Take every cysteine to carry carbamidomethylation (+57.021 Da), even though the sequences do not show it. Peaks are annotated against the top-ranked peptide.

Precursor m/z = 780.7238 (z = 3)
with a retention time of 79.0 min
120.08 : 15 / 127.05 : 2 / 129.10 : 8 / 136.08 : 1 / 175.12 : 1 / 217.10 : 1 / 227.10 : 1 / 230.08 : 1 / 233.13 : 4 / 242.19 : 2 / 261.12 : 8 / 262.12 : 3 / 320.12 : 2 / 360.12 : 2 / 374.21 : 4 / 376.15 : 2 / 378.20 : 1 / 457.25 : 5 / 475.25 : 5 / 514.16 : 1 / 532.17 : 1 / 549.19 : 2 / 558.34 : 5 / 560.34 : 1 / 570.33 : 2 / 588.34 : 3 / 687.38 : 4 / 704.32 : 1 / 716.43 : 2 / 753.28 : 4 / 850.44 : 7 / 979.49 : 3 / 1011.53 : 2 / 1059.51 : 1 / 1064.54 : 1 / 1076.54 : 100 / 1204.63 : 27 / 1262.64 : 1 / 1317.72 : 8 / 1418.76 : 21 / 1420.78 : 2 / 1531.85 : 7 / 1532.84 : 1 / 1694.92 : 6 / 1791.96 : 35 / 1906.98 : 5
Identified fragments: imm. F 120.08 | imm. Y 136.08 | y1 175.12 | internal PE 227.10 | internal ND 230.08 | internal PY-CO 233.13 | internal LK 242.19 | internal PY 261.12 | internal FN 262.12 | b3 320.12 | internal PYI 374.21 | internal DPY 376.15 | internal YIT 378.20 | internal PYIT 475.25 | b5-NH3 532.17 | b5 549.19 | y5 558.34 | internal PYITL 588.34 | y6 687.38 | internal PYITLK 716.43 | y7 850.44 | y8 979.49 | y9-NH3 1059.51 | y9 1076.54 | y10 1204.63 | y11 1317.72 | y12 1418.76 | y13 1531.85 | y14 1694.92 | y15 1791.96 | y16 1906.98
Interpretation: GDFNDPYITLKPEYEAAQIR (firm)
Modifications: none
Formula: C106H158N26O34
Theoretical neutral mass: 2339.1434 Da
Bond coverage: 14 of 19
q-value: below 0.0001
Measured neutral mass: 2339.150 Da
Residues the ladder does not order: G1-F3, A16-I19

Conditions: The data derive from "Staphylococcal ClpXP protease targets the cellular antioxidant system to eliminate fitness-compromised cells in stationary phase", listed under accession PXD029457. Species sampled: Staphylococcus aureus. Digested with trypsin. Source instrument: Orbitrap Fusion Lumos.